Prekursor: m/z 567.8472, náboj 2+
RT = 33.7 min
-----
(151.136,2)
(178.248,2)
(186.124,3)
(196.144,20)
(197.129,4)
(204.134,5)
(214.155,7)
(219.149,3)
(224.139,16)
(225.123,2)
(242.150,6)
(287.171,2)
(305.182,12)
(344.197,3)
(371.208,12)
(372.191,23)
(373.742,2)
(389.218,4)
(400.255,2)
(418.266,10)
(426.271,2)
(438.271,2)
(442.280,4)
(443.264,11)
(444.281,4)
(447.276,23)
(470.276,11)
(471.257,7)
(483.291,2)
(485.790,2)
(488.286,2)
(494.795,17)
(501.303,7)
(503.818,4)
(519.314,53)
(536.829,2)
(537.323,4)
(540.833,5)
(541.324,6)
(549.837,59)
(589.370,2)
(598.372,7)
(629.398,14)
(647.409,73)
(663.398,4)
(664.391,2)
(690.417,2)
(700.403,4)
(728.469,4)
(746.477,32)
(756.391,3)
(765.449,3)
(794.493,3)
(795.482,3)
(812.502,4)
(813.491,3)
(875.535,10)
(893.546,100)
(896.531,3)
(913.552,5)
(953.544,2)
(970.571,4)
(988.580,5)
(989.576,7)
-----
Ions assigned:
y2 204.134
y3 305.182
y4 418.266
y5 519.314
y6 647.409
y7 746.477
y7^2 373.742
y8 893.546
y8^2 447.276
y9^2 503.818
b2 242.150
b3 389.218
b4 488.286
b9 988.580
b9^2 494.795
y2-H2O 186.124
y3-H2O 287.171
y4-H2O 400.255
y5-H2O 501.303
y6-H2O 629.398
y7-H2O 728.469
y8-H2O 875.535
y8-H2O^2 438.271
b2-H2O 224.139
b2-NH3 225.123
b3-H2O 371.208
b3-NH3 372.191
b4-H2O 470.276
b4-NH3 471.257
b5-H2O 598.372
b6-NH3 700.403
b7-H2O 812.502
b7-NH3 813.491
b8-H2O 913.552
b9-H2O 970.571
b9-H2O^2 485.790
a2 214.155
internal KTLT 444.281
Rank 1: QIFVKTLTGK
How sure: 0.99
Next best: nothing close
Elemental formula: C53H91N13O14
Theoretical neutral mass: 1133.6808 Da
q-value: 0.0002
Residues whose order the peaks leave open: none

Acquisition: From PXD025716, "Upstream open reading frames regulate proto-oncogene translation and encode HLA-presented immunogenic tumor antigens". Organism(s): Homo sapiens. Recorded for this sample: material: CD34-enriched hematopoietic progenitor cells from mobilized blood; clinical group: benign (no hematological malignancy); extract: HLA class I peptides (W6/32 immunoaffinity); method: nano-LC-MS/MS, Orbitrap Fusion Lumos, CID, positive. These are peptides measured without any protease digest. Ion dissociation was performed by CID.